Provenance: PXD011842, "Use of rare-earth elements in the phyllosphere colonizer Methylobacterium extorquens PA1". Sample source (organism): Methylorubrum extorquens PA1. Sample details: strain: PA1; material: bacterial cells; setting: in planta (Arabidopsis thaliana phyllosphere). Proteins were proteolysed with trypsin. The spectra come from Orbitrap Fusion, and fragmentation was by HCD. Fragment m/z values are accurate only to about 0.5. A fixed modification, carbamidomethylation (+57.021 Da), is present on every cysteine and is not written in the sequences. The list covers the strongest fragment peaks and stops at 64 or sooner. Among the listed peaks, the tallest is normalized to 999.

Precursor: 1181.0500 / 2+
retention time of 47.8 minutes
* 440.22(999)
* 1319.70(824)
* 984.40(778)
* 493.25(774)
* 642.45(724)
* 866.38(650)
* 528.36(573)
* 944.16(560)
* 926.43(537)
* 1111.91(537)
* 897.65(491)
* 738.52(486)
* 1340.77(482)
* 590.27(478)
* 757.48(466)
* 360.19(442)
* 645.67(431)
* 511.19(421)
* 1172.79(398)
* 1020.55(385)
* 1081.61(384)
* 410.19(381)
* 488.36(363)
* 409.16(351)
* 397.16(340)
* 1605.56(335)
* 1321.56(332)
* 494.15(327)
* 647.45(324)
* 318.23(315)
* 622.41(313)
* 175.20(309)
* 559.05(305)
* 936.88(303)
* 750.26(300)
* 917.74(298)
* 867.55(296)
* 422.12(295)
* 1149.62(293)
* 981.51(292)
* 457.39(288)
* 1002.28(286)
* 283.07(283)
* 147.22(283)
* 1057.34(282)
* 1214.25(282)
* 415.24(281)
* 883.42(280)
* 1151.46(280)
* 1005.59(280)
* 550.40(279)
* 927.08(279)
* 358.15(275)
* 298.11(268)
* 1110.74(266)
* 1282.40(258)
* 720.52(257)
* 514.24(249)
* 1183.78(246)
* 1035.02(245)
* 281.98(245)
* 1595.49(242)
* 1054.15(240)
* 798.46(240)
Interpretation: EVGATAQVAGGTPAMCDGVTQGQR (prob. 90%)
PTMs: only the fixed ones
Elemental formula: C94H157N31O36S2
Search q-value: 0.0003
What each peak is: y1 = 175.20, y3 = 360.19, b5-H2O = 440.22, y4 = 488.36, b6-H2O = 511.19, b8-H2O = 738.52, b10-H2O = 866.38, y9 = 1020.55, y10 = 1151.46, y12 = 1319.70, y16 = 1605.56